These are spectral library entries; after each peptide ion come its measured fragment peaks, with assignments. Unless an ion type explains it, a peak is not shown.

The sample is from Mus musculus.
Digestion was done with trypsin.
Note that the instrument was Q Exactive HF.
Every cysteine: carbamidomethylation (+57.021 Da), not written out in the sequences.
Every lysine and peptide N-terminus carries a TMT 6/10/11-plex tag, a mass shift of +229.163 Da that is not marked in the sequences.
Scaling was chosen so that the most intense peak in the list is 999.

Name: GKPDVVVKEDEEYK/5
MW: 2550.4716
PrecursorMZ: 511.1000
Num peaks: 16
102.056 160 imm E
136.076 266 imm Y
230.171 529 tag ion
322.729 69 b2²⁺
376.277 557 y1
428.769 999 b4²⁺
478.304 325 b5²⁺
504.337 87 b8³⁺
527.838 173 b6²⁺
539.341 262 y2
585.694 160 b10³⁺
602.340 60 int(KED)
628.710 45 b11³⁺
668.381 46 y3
699.882 40 y7²⁺
701.407 87 int(VKED)
Confidence in the match: 90%

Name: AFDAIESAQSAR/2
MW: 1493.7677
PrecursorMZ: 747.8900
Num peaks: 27
101.072 68 imm Q
102.056 67 imm E
112.088 45 imm R-NH3
120.081 48 imm F
158.093 112 y1-NH3
159.077 62 int(SA)
175.119 299 y1
229.130 49 y2-NH3
230.171 999 tag ion
246.156 47 y2
273.213 192 a1
301.208 215 b1
316.162 50 y3-NH3
333.188 48 y3
334.140 65 int(FDA)
420.282 49 a2
448.277 71 b2
563.304 428 b3
619.317 196 y6
634.341 352 b4
861.443 47 y8
876.469 130 b6
932.482 359 y9
945.490 58 b7-H2O
963.501 79 b7
1047.509 71 y10
1194.576 87 y11
Confidence in the match: 90%

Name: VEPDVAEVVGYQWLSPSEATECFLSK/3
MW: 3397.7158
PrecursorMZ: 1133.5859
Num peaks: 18
120.081 139 imm F
136.076 301 imm Y
159.092 224 imm W
230.171 508 tag ion
376.276 376 y1
458.281 172 b2
463.309 411 y2
576.393 236 y3
670.362 518 b4
723.462 189 y4
769.431 438 b5
840.468 352 b6
883.493 216 y5
969.511 999 b7
1068.580 458 b8
1167.650 186 b9
1224.671 215 b10
1497.750 186 y11
Confidence in the match: 99%

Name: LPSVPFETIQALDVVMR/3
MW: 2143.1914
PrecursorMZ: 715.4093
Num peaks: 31
102.056 52 imm E
120.081 99 imm F
175.119 260 y1
217.134 290 int(PF-CO)
230.171 408 tag ion
245.129 274 int(PF)
289.134 102 y2-NH3
300.156 87 int(ALD)
306.160 67 y2
315.260 143 a1
343.255 548 b1
374.172 174 int(PFE)
399.224 59 int(ALDV)
405.229 82 y3
499.345 54 a3
504.297 377 y4
509.330 108 b3-H2O
527.340 421 b3
598.414 390 a4
608.399 148 b4-H2O
619.325 149 y5
626.409 999 b4
732.409 164 y6
803.446 239 y7
870.531 85 b6
913.497 66 y8-H2O
914.481 145 y8-NH3
931.506 234 y8
999.576 65 b7
1044.591 82 y9
1082.610 81 b8-H2O
Confidence in the match: 99%

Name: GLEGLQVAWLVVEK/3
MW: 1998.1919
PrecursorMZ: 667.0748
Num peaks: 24
101.072 122 imm Q
159.092 890 imm W
230.130 37 int(AW-CO)
230.171 335 tag ion
258.124 81 int(AW)
272.176 92 int(WL-CO)
300.172 56 int(WL)
376.276 469 y1
400.276 72 b2
487.310 59 y2-H2O
505.319 472 y2
529.319 142 b3
586.341 652 b4
604.388 538 y3
671.431 152 a5
699.426 480 b5
703.457 414 y4
799.489 104 a6
816.540 132 y5
827.484 999 b6
898.556 49 a7
926.553 331 b7
997.590 582 b8
1002.620 50 y6
Confidence in the match: 99%